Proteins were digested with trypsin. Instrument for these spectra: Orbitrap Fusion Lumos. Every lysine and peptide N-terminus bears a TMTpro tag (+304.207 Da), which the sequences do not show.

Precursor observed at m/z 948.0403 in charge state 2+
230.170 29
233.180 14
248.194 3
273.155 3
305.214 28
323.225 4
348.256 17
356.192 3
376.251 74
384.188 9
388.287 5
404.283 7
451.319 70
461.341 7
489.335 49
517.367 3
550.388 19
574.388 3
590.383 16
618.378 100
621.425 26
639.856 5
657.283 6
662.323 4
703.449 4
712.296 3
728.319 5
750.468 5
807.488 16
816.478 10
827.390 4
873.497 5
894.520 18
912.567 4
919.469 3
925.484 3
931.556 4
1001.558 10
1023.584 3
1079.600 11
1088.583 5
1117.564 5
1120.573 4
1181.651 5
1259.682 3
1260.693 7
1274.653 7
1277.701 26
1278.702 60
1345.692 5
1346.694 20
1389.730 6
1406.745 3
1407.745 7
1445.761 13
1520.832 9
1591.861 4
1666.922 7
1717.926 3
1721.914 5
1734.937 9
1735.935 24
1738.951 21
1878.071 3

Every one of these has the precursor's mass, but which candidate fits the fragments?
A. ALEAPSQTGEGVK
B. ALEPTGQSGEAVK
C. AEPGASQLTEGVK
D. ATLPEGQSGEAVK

Answer: B, ALEPTGQSGEAVK.

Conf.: 0.99
Identified fragments: 618.378: b3, 376.251: b1, 451.319: y1, 489.335: b2, 305.214: tag ion, 1277.701: y10, 621.425: y3, 550.388: y2, 894.520: y6, 348.256: a1, 807.488: y5, 590.383: a3, 1079.600: y8, 1001.558: b7, 816.478: b5, 384.188: int(PTGQ), 1274.653: b10, 461.341: a2, 750.468: y4, 1345.692: b11, 1088.583: b8, 873.497: b6, 1259.682: y10-H2O, 1406.745: y11